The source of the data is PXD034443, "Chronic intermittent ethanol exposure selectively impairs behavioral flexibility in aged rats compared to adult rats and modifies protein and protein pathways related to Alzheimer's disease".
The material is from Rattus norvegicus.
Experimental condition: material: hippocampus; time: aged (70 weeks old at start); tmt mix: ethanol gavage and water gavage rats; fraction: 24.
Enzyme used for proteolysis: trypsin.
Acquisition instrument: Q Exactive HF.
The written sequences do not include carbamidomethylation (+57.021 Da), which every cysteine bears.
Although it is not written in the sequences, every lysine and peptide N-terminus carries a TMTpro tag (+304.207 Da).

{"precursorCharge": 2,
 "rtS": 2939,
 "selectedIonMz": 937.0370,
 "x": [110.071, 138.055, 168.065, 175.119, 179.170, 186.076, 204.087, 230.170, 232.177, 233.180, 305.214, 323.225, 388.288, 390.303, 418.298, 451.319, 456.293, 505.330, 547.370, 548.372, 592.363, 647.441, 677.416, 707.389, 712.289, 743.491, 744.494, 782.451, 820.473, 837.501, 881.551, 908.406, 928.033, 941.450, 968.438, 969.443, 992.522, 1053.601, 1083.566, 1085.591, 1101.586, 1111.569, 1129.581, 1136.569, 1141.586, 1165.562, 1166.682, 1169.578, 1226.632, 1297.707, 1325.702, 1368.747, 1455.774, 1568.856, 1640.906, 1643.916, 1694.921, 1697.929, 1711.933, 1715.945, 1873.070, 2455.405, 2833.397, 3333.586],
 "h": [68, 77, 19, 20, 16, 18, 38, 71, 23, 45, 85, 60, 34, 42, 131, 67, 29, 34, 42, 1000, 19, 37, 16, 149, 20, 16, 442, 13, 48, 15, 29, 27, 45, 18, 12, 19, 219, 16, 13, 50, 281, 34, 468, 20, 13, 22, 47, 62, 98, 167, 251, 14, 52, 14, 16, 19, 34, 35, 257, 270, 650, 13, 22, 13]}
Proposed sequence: ISSDLDGHPVPK
Certainty: 99%
Modifications: only the fixed ones; Elemental formula: C71[13C]14H139N17[15N]4O25; Theoretical neutral mass: 1872.0602 Da; Precursor error: -0.4 ppm; Intensity explained: 75%; Backbone bonds with an ion: 10 of 11; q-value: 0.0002; Observed mass: 1872.059 Da
Labelled peaks:
Imm-H 110.07
whole tag 305.21
a(1) 390.30
b(1) 418.30
y(1) 451.32
b(2) 505.33
y(2) 548.37
b(3) 592.36
y(3) 647.44
b(4) 707.39
y(4) 744.49
b(5) 820.47
y(5) 881.55
p-18(2+) 928.03
b(7) 992.52
y(7) 1053.60
a(8) 1101.59
b(8)-18 1111.57
b(8) 1129.58
y(8) 1166.68
b(9) 1226.63
a(10) 1297.71
b(10) 1325.70
y(10) 1368.75
y(11) 1455.77
p 1873.07